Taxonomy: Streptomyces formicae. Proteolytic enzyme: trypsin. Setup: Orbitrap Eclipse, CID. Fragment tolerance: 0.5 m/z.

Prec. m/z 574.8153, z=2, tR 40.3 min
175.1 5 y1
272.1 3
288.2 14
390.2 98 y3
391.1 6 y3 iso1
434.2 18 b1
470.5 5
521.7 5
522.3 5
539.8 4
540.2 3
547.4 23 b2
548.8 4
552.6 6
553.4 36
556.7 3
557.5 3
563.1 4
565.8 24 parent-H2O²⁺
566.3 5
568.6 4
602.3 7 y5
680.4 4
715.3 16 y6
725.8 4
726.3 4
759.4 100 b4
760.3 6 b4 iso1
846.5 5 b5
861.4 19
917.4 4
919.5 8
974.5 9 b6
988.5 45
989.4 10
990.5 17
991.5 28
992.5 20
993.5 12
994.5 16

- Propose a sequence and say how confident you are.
  [TMTpro]-ELPDSQR (98%)

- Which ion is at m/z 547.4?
  It is b2 at m/z 547.4: the first 2 residues (EL), charge 1+.

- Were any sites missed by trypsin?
  The peptide contains none.